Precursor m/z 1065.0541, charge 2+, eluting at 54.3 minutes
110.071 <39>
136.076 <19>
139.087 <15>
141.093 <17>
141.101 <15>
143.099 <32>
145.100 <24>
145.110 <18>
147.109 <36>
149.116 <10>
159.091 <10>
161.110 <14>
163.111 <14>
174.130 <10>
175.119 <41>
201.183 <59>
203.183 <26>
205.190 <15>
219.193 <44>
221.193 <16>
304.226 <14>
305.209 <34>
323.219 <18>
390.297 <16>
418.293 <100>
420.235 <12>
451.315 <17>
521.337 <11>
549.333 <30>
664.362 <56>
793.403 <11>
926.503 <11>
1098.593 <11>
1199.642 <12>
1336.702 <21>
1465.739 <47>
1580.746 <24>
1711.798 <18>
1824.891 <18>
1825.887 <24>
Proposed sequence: [iTRAQ8plex]-IMN[Deamidated]EHTATALAYGIYR
Conf.: very high
Formula: C88[13C]7H149N24[15N]O28S | Theoretical neutral mass: 2128.0930 Da | Error: +0.3 ppm | Explained intensity: 51% | Backbone bonds with an ion: 8 of 15 | Protein match: Heat shock protein 70 (PCOR1329_LOCUS77662, A0ABN9XKM0) | Protein positions: 174-189 | Order not fixed by the main ion series: A7-T8, A9-Y15
Identified fragments:
110.071 <39> immonium H
136.076 <19> immonium Y
139.087 <15> none
141.093 <17> none
141.101 <15> none
143.099 <32> none
145.100 <24> none
145.110 <18> none
147.109 <36> none
149.116 <10> none
159.091 <10> none
161.110 <14> none
163.111 <14> none
174.130 <10> none
175.119 <41> y1
201.183 <59> none
203.183 <26> none
205.190 <15> none
219.193 <44> none
221.193 <16> none
304.226 <14> none
305.209 <34> tag ion
323.219 <18> none
390.297 <16> a1
418.293 <100> b1
420.235 <12> none
451.315 <17> none
521.337 <11> a2
549.333 <30> b2
664.362 <56> b3
793.403 <11> b4
926.503 <11> y8
1098.593 <11> y10
1199.642 <12> y11
1336.702 <21> y12
1465.739 <47> y13
1580.746 <24> y14
1711.798 <18> y15
1824.891 <18> none
1825.887 <24> none

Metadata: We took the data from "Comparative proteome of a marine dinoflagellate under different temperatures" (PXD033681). The sample was obtained from Prorocentrum donghaiense. The study asks how temperature changes the proteome of the marine dinoflagellate Prorocentrum donghaiense. Cultures were acclimated semi-continuously at 19, 22, 25 and 28 °C, and two biological replicates per temperature were combined in one iTRAQ 8-plex set that was fractionated before LC-MS/MS. Sample conditions: material: cells; medium: K medium in filtered seawater (30 psu); itraq mix: 19, 22, 25 and 28 °C, two biological replicates each. Enzyme used for proteolysis: trypsin. The instrument in this experiment was Q Exactive; ions were fragmented by HCD.